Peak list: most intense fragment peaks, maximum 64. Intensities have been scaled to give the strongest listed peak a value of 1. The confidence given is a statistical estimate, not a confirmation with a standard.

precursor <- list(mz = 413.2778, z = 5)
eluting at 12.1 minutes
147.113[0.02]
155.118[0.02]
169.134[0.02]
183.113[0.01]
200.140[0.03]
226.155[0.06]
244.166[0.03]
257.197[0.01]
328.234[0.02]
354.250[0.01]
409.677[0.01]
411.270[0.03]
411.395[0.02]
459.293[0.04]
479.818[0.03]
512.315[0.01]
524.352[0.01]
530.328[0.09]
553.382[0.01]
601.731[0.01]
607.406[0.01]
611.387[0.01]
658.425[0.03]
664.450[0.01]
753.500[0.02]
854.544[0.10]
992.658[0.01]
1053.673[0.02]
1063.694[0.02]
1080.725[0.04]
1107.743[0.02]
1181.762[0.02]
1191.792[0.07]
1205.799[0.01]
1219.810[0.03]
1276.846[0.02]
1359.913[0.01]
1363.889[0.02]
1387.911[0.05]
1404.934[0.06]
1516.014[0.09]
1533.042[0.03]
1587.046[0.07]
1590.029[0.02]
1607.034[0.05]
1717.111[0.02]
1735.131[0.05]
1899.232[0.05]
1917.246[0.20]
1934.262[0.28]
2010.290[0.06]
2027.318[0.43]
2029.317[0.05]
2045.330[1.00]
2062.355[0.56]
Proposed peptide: KAKKPKTVKAKPVKASKPK (0.99)
Theoretical neutral mass: 2061.3514 Da | Intensity explained: 55% | Backbone bonds with an ion: 14 of 18 | From protein: Histone H1.0 (H1-0, P07305) | Species: Homo sapiens | Observed mass: 2061.353 Da
Fragment annotation: y1 (147.11); y2 (244.17); y4 (459.29); y5 (530.33); y6 (658.43); y8 (854.54); y10 (1053.67); y11 (1181.76); y15 (1607.03); y16 (1735.13); y18 (1934.26); b2 (200.14); b3 (328.23); b5 (553.38); b10 (1080.73); b13 (1404.93); b14 (1533.04); y2-H2O (226.16); y3-H2O (354.25); y5-H2O (512.32); y13-H2O (1363.89); y16-H2O (1717.11); y18-NH3 (1917.25); b2-NH3 (183.11); b6-NH3 (664.45); b9-NH3 (992.66); b10-NH3 (1063.69); b11-NH3 (1191.79); b13-NH3 (1387.91); b14-NH3 (1516.01); b15-NH3 (1587.05); b18-NH3 (1899.23); parent-H2O^5 (409.68); parent (2062.36); internal PVKASK (611.39)

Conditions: Biological source: Homo sapiens. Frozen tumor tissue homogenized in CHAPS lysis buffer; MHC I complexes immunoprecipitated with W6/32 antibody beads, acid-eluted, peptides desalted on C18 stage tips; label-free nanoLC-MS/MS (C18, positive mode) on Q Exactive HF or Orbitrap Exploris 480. The sample: material: lung tumor tissue; clinical group: non-small cell lung carcinoma; extract: MHC class I immunoprecipitation (W6/32), eluted peptides. Data were acquired on peptides that had not been treated with a protease.